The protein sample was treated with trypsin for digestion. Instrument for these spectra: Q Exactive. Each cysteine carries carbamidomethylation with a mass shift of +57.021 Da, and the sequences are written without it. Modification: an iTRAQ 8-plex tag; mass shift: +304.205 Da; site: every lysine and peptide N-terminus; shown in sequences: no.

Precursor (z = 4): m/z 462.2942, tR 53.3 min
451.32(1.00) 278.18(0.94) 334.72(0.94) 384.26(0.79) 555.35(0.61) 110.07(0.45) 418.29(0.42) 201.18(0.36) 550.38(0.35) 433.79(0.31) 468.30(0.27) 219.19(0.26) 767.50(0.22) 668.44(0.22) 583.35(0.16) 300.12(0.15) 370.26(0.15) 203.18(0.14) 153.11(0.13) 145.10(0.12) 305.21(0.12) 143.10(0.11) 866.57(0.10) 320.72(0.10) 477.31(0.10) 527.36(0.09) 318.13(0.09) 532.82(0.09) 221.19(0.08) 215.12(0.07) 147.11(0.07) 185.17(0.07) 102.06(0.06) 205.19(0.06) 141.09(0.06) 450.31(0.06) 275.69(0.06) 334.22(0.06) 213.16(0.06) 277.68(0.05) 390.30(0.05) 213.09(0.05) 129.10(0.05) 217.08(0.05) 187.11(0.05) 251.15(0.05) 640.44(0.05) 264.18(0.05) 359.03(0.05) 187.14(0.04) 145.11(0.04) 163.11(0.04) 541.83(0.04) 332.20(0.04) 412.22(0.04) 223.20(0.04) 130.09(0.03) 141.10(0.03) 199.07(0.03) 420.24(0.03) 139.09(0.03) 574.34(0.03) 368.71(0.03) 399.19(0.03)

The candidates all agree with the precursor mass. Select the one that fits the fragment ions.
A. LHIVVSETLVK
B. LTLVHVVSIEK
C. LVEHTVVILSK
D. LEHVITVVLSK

Chosen: A (LHIVVSETLVK).

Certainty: 99%
Peak annotations: Imm-E (102.06), Imm-H (110.07), internal-IV-CO (185.17), internal-SE-H2O (199.07), internal-IV (213.16), internal-SE (217.08), internal-HI (251.15), y(2)²⁺ (275.69), b(2)²⁺ (278.18), internal-SET-H2O (300.12), cleaved tag (305.21), internal-SET (318.13), b(3)²⁺ (334.72), b(4)²⁺ (384.26), a(1) (390.30), b(1) (418.29), b(5)²⁺ (433.79), y(1) (451.32), b(6)-H2O²⁺ (468.30), b(6)²⁺ (477.31), a(2) (527.36), b(7)-H2O²⁺ (532.82), b(7)²⁺ (541.83), y(2) (550.38), b(2) (555.35), b(8)-H2O²⁺ (583.35), a(3) (640.44), b(3) (668.44), b(4) (767.50), b(5) (866.57)